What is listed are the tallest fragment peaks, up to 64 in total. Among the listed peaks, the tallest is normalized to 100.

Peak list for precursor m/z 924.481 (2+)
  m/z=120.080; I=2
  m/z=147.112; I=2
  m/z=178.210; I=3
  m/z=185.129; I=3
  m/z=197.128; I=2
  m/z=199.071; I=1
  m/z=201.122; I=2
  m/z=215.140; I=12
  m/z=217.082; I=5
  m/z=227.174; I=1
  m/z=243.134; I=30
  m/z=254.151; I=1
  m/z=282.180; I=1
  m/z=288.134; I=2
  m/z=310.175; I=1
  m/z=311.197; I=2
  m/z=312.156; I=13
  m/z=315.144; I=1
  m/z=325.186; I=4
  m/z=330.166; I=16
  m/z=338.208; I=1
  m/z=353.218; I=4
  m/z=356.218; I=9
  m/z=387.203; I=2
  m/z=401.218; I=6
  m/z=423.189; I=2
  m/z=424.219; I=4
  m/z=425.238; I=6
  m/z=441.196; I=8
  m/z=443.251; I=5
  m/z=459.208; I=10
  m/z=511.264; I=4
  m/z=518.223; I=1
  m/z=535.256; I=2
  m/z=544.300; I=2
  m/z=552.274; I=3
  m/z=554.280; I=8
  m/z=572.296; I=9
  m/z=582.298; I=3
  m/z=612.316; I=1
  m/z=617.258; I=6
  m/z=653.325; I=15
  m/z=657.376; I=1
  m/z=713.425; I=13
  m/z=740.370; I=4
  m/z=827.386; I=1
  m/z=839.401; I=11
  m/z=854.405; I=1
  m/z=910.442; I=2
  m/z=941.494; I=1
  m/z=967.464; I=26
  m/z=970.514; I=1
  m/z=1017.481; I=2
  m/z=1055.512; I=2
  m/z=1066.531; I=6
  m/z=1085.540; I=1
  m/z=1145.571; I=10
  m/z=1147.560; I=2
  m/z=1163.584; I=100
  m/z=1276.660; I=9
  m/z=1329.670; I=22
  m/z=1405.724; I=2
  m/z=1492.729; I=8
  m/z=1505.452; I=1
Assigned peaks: 147.112 = y1, 310.175 = y2, 424.219 = y3, 552.274 = y4, 653.325 = y5, 839.401 = y6, 910.442 = y7, 967.464 = y8, 1066.531 = y9, 1163.584 = y10, 582.298 = y10²⁺, 1276.660 = y11, 1405.724 = y12, 1492.729 = y13, 243.134 = b2, 356.218 = b3, 443.251 = b4, 572.296 = b5, 535.256 = y4-NH3, 1145.571 = y10-H2O, 338.208 = b3-H2O, 425.238 = b4-H2O, 554.280 = b5-H2O, 215.140 = a2, 544.300 = a5, 197.128 = internal-PV, 199.071 = internal-SE-H2O, 201.122 = internal-IS, 217.082 = internal-SE, 254.151 = internal-PVG, 288.134 = internal-WT, 312.156 = internal-EIS-H2O, 315.144 = internal-GAW, 325.186 = internal-PVGA, 330.166 = internal-EIS, 459.208 = internal-EISE, 511.264 = internal-PVGAW, 612.316 = internal-PVGAWT
Sequence: LEISELPVGAWTQNYK
Est. probability: 99%
Alternative assignments: n/a
PTMs: none | Chemical formula: C85H130N20O26 | Monoisotopic mass: 1846.9465 Da | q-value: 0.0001 | Source protein: DNA topoisomerase 2 (LOC113498195, A0A7E5W079) | Taxon: Trichoplusia ni

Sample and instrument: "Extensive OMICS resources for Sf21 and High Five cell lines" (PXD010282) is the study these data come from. Species listed for the study: Spodoptera frugiperda and Trichoplusia ni. The proteins were cleaved with trypsin. Peaks come from MaxQuant's processed lists, in which most multiply charged fragments are given as 1+.